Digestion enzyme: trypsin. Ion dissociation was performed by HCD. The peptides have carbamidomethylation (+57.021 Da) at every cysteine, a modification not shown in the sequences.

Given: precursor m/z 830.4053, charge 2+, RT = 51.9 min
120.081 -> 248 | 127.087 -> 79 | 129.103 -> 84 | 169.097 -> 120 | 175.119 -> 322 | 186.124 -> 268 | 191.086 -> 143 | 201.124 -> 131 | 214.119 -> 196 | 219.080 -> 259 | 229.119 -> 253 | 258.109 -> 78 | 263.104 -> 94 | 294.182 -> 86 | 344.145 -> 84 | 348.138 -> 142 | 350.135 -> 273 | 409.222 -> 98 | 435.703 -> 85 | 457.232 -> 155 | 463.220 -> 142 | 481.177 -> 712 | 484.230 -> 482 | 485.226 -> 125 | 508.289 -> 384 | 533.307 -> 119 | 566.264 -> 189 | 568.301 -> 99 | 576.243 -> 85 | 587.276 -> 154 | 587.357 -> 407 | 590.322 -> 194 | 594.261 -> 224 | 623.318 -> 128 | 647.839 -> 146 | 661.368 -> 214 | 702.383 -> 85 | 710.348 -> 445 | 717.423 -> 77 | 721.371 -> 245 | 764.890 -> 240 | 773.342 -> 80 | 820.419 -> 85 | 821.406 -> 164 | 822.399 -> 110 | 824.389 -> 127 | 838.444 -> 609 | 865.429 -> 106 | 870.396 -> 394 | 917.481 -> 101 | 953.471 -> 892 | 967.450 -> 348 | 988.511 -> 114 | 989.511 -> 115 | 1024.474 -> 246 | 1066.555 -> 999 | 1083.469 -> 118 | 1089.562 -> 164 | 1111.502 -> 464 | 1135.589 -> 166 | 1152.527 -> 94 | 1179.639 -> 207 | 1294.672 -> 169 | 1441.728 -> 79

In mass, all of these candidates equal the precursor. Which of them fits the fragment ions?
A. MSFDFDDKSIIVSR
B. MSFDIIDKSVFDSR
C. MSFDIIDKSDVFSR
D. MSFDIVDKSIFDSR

Result: C, MSFDIIDKSDVFSR. Ion types: b and y; matched: 10 for A, 16 for B, 19 for C and 12 for D.

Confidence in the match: 99%
Identified fragments: 120.08 [immonium F], 175.12 [y1], 191.09 [a2], 201.12 [DI-28 internal], 219.08 [b2], 229.12 [DI internal], 263.10 [FD internal], 348.14 [b3-18], 350.14 [SFD internal], 409.22 [y3], 457.23 [DIID internal], 463.22 [SFDI internal], 481.18 [b4], 508.29 [y4], 566.26 [a5], 590.32 [y10(2+)], 594.26 [b5], 623.32 [y5], 647.84 [y11(2+)], 710.35 [y6], 721.37 [y12(2+)], 764.89 [y13(2+)], 821.41 [precursor-18(2+)], 838.44 [y7], 953.47 [y8], 1066.56 [y9], 1152.53 [b10], 1179.64 [y10], 1294.67 [y11], 1441.73 [y12]